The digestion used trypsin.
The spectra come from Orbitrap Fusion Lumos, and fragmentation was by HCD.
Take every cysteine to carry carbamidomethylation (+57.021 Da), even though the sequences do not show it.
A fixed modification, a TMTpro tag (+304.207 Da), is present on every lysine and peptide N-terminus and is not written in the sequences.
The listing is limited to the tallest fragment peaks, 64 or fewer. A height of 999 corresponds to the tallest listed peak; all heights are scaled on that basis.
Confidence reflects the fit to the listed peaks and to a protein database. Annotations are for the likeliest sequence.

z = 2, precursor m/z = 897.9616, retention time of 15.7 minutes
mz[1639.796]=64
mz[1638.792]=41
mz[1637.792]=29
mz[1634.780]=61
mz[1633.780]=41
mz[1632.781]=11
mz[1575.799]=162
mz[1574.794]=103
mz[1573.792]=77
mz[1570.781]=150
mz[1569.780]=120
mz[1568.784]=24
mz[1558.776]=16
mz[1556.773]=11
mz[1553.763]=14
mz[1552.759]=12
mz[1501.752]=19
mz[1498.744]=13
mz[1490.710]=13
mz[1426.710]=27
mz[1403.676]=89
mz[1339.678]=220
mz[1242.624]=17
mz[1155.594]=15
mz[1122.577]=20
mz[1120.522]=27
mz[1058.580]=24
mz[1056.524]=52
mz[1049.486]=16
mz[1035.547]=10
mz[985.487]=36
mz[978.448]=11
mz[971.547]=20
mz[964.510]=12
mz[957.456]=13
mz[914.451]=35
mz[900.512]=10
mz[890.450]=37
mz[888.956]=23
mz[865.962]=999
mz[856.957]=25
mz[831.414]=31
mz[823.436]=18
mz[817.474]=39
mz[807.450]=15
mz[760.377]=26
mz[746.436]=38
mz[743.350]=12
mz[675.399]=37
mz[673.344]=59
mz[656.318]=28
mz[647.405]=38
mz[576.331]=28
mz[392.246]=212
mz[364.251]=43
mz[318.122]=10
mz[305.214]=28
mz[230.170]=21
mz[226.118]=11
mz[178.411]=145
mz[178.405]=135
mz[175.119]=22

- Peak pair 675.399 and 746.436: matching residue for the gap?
  The separation is 71.037, consistent with alanine (A) at residue mass 71.037.

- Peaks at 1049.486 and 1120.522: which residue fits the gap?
  Difference 71.036, in line with alanine (A) (residue mass 71.037).

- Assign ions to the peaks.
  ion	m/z
y1	175.119
y5	673.344
y6	760.377
y7	831.414
y8	978.448
y9	1049.486
y10	1120.522
y13	1403.676
b1	392.246
b3	576.331
b4	675.399
b5	746.436
b6	817.474
b7	964.510
b8	1035.547
b9	1122.577
y2-NH3	318.122
y5-NH3	656.318
y6-NH3	743.350
y8-CH4SO	914.451
y9-CH4SO	985.487
y10-CH4SO	1056.524
y11-CH4SO	1155.594
y12-CH4SO	1242.624
y13-CH4SO	1339.678
b7-CH4SO	900.512
b8-CH4SO	971.547
b9-CH4SO	1058.580
a1	364.251
a4	647.405
precursor-CH4SO^2	865.962
precursor-H2O^2	888.956
cleaved tag	305.214

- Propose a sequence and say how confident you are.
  {"SPSVAAM(+15.99)ASPQLCR": 0.99}

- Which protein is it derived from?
  Isoform 2 of 3-mercaptopyruvate sulfurtransferase (MPST, P25325-2), residues 15 to 28.

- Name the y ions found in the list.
  y1, y5, y6, y7, y8, y9, y10 and y13.

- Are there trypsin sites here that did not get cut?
  Zero missed sites.